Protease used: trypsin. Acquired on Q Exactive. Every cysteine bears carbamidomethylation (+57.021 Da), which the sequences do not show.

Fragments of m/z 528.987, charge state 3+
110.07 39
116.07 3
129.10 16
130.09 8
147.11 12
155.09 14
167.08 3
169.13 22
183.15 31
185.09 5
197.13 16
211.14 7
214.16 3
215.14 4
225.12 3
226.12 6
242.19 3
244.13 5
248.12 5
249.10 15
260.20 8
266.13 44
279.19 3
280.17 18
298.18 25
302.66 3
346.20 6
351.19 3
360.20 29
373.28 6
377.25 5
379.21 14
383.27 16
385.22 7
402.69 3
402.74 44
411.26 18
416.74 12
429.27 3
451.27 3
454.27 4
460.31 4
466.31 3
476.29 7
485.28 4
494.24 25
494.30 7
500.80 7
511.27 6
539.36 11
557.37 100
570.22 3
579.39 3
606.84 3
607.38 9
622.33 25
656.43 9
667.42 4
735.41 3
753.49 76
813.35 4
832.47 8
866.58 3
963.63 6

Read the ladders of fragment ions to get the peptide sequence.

At charge 3+, a precursor m/z of 528.987 gives a neutral mass of 1583.939 Da.

The y-ion series, read from the C-terminus, with a start of 19.018 (water plus a proton):
y1 147.11: +128.09 = K
y2 260.20: +113.09 = L/I
y3 373.28: +113.08 = L/I
y4 460.31: +87.03 = S
y5 557.37: +97.06 = P
y6 656.43: +99.06 = V
y7 753.49: +97.06 = P
y8 866.58: +113.09 = L/I
y9 963.63: +97.05 = P
From the final y ion to the full peptide (MH+): 621.32 = a stretch that the mass alone does not identify

b fragments, read from the N-terminus, starting with one proton (1.007):
b2 266.13: +265.12 = a gap consistent with H + Q
b3 379.21: +113.08 = L/I
b4 494.24: +115.03 = D
b5 622.33: +128.09 = K
b7 832.47: +210.14 = a gap consistent with L/I + P

What the steps support is <265.12>LDKPLPVPSLLK; they leave the rest open. Leu and Ile weigh the same, so both are written L.

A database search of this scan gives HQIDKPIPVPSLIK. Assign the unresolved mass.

265.12 Da is HQ, whose residues add up to 265.117.
The whole peptide comes to 1583.940 Da, against 1583.939 measured.

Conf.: 99%
Fragment ions: 557.37 [y5], 753.49 [y7], 266.13 [b2], 110.07 [imm(H)], 183.15 [internal-PI-CO], 360.20 [b6++], 622.33 [b5], 494.24 [b4], 298.18 [internal-PSL], 169.13 [internal-PV-CO], 411.26 [internal-PSLI], 280.17 [internal-PSL-H2O], 129.10 [y1-H2O], 197.13 [internal-PV], 249.10 [b2-NH3], 379.21 [b3], 416.74 [b7++], 147.11 [y1], 539.36 [y5-H2O], 656.43 [y6], 607.38 [internal-PVPSLI], 832.47 [b7], 130.09 [y1-NH3], 260.20 [y2], 211.14 [internal-PI], 494.30 [internal-PVPSL], 373.28 [y3], 963.63 [y9], 244.13 [internal-DK], 185.09 [internal-PS], 248.12 [b2-H2O], 377.25 [y7++], 460.31 [y4], 454.27 [internal-IDKP], 485.28 [internal-QIDK], 167.08 [internal-PS-H2O], 866.58 [y8], 302.66 [b5-H2O++], 279.19 [y5++], 606.84 [b11++], 242.19 [y2-H2O], 351.19 [b6-H2O++]